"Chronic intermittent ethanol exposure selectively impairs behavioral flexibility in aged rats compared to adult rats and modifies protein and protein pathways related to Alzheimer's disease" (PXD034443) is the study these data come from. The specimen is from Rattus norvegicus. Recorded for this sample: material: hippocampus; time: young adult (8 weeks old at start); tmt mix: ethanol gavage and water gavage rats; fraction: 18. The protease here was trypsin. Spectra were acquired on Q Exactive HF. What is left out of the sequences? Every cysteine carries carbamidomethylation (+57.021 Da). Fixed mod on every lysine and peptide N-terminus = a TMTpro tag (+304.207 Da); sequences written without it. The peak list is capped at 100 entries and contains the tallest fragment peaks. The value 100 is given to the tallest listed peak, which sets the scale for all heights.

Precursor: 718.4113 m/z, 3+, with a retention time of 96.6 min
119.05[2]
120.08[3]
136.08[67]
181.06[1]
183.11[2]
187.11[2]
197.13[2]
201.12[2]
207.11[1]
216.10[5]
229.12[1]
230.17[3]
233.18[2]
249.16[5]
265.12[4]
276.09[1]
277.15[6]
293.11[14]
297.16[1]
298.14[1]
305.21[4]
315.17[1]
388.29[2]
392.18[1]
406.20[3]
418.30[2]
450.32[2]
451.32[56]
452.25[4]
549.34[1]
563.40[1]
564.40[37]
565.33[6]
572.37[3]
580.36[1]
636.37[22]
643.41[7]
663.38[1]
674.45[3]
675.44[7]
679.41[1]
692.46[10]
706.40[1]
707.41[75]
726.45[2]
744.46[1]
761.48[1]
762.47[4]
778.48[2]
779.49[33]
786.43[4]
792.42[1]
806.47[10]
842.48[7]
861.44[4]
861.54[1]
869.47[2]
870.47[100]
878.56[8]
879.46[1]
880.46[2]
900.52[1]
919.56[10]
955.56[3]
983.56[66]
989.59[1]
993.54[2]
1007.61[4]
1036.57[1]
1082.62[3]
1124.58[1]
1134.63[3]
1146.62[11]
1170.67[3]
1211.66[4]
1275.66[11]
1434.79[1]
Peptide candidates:
  M[+15.9949]LAAYLYEVSQLK | 0.99
Molecular formula: C87[13C]14H163N17[15N]4O27S
Mass error: +1.0 ppm
Matched intensity: 92%
Cleavages seen: 12 of 12
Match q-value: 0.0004
Observed mass: 2152.212 Da
Order not shown by the fragments: none
Matched peaks:
451.32 → y1
564.40 → y2
692.46 → y3
779.49 → y4
878.56 → y5
1007.61 → y6
1170.67 → y7
452.25 → b1
565.33 → b2
636.37 → b3
707.41 → b4
870.47 → b5
983.56 → b6
1146.62 → b7
1275.66 → b8
674.45 → y3-H2O
675.44 → y3-NH3
761.48 → y4-H2O
762.47 → y4-NH3
861.54 → y5-NH3
989.59 → y6-H2O
786.43 → y11-NH3(2+)
572.37 → b3-CH4SO
643.41 → b4-CH4SO
806.47 → b5-CH4SO
919.56 → b6-CH4SO
1082.62 → b7-CH4SO
1211.66 → b8-CH4SO
679.41 → a4
842.48 → a5
955.56 → a6
187.11 → int VS
201.12 → int EV-CO
216.10 → int SQ
229.12 → int EV
249.16 → int YL-CO
265.12 → int YE-CO
277.15 → int YL
293.11 → int YE
297.16 → int VSQ-H2O
315.17 → int VSQ
392.18 → int YEV
406.20 → int LYE
136.08 → immonium Y
305.21 → tag ion